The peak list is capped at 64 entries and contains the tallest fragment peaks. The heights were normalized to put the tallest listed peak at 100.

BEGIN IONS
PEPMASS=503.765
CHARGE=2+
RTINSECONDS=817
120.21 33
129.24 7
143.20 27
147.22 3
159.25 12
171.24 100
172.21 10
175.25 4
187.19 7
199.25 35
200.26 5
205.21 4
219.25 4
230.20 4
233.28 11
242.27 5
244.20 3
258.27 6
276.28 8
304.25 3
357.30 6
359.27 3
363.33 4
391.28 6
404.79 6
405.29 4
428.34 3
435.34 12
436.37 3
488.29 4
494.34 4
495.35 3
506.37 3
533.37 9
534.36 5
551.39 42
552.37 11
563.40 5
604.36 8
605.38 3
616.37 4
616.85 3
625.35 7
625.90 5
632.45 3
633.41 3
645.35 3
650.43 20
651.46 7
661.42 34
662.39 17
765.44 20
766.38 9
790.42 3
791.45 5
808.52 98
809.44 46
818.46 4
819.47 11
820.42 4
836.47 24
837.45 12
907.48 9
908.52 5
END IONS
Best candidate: VVFGVNDEK, secure, 99%
Modifications: none
Theoretical neutral mass: 1005.5131 Da
Share of listed intensity explained: 56%
Bonds covered: 7 of 8
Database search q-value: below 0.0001
Protein match: pyruvate, phosphate dikinase (Nmar_0951, A9A2D6)
Protein positions: 145-153
Precursor neutral mass: 1005.515 Da
Order not shown by the fragments: V5-N6
Annotated peaks: 120.21 = Imm-F | 129.24 = y1-H2O | 147.22 = y1 | 171.24 = a2 | 199.25 = b2 | 258.27 = y2-H2O | 276.28 = y2 | 391.28 = y3 | 404.79 = y7²⁺ | 488.29 = y4-NH3 | 604.36 = y5 | 605.38 = y5 iso1 | 616.37 = b6 | 661.42 = y6 | 662.39 = y6 iso1 | 790.42 = y7-H2O | 791.45 = y7-NH3 | 808.52 = y7 | 809.44 = y7 iso1 | 907.48 = y8 | 908.52 = y8 iso1

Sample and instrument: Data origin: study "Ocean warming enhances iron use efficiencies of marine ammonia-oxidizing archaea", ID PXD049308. The sample analysed here came from Nitrosopumilus maritimus SCM1. Digestion: trypsin. Measured on Orbitrap Fusion. The fragment scans are low resolution (about ±0.5 m/z).